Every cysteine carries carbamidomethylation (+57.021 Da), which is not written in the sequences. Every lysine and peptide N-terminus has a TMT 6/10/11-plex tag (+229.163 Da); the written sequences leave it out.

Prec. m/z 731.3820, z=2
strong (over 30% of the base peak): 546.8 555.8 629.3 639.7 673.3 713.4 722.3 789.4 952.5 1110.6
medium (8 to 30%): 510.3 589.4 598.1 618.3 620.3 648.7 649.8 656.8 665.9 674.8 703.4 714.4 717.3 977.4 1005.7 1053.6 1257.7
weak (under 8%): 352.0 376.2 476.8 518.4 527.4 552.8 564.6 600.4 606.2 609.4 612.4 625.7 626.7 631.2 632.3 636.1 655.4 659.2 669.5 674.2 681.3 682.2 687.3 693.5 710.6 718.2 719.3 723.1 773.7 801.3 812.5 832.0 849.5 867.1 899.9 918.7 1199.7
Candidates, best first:
1) FAELVYTGFW | 0.99
Modifications: only the fixed ones | Chemical formula: C71[13C]4H101N12[15N]O17 | Calculated monoisotopic mass: 1460.7543 Da | Precursor mass error: -3.3 ppm | Explained intensity: 25% | Backbone bonds with an ion: 5 of 9 | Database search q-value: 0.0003 | Protein's organism: Rattus norvegicus | Measured neutral mass: 1460.749 Da | Cleavage: one end was not made by the enzyme | Order not shown by the fragments: F1-V5
Fragment assignments: 352.0 is y2+, 510.3 is y4+, 673.3 is y5+, 674.2 is y5+ isotope, 722.3 is precursor-H2O++, 789.4 is b5+, 952.5 is b6+, 1053.6 is b7+, 1110.6 is b8+, 1257.7 is b9+

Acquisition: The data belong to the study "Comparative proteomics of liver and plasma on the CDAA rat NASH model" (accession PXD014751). Taxon: Rattus norvegicus. Experimental condition: strain: Han Wistar (RjHan:WI); time: 12 weeks on diet; diet: CDAA and CSAA animals mixed in one TMT plex. The digesting enzyme was trypsin. Tandem mass spectra were obtained on Orbitrap Fusion Lumos by means of CID fragmentation. Fragment masses are of low resolution, good to about 0.5 m/z.